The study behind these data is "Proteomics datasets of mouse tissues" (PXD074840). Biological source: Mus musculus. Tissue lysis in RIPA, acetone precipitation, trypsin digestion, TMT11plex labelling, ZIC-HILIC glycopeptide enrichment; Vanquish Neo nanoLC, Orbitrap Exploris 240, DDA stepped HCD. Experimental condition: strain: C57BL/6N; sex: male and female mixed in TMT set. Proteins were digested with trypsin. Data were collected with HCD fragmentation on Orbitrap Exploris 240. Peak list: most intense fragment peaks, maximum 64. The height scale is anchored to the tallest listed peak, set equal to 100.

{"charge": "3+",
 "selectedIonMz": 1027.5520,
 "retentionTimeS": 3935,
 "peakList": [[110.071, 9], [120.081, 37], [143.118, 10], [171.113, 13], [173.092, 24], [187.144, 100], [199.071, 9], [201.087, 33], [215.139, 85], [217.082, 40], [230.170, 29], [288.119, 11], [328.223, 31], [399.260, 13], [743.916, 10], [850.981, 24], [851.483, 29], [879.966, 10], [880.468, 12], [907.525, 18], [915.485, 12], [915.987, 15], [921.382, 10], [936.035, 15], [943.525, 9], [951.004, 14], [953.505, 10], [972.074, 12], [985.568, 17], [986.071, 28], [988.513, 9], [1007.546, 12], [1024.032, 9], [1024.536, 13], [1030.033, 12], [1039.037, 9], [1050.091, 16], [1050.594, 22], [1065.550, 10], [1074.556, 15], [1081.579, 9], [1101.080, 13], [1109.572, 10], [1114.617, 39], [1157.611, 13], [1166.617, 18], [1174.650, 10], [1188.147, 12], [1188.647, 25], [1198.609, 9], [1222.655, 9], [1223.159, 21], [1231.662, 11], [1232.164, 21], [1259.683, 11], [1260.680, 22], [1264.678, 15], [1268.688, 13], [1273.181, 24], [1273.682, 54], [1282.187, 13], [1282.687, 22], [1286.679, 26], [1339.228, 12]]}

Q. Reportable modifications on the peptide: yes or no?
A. Yes, it is modified: a TMT 6/10/11-plex tag on K8 and a TMT 6/10/11-plex tag on K13.

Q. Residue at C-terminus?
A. Serine (S).

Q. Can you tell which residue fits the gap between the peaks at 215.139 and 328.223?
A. The spacing comes out at 113.084. That corresponds to leucine or isoleucine (L/I), residue mass 113.084.

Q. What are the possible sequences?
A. TLLAAGDK[+229.1629]DGDGK[+229.1629]IGVEEFSTLVAES [99%]

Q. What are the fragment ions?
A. imm(F) at 120.081, int(IG-CO) at 143.118, int(IG) at 171.113, int(AE-CO) at 173.092, a2 at 187.144, int(AE) at 201.087, b2 at 215.139, y2-H2O at 217.082, intact tag at 230.170, y3-H2O at 288.119, b3 at 328.223, b4 at 399.260, b13(2+) at 850.981, b13(2+) 13C at 851.483, b14(2+) at 907.525, b15(2+) at 936.035, b16(2+) at 985.568, b16(2+) 13C at 986.071, b17(2+) at 1050.091, b17(2+) 13C at 1050.594, b19(2+) at 1188.147, b19(2+) 13C at 1188.647, b20-H2O(2+) at 1222.655, b20-NH3(2+) at 1223.159, b20(2+) at 1231.662, b20(2+) 13C at 1232.164, b21-H2O(2+) at 1273.181, b21-NH3(2+) at 1273.682, b21(2+) at 1282.187, b21(2+) 13C at 1282.687, b11 at 1286.679

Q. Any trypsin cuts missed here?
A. The sequence shows 2: after K8 and K13.

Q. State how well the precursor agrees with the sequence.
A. m/z (calc) = 1027.5516; error = +0.4 ppm.

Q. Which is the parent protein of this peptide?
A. Parvalbumin alpha (Pvalb, P32848), residues 85 to 110.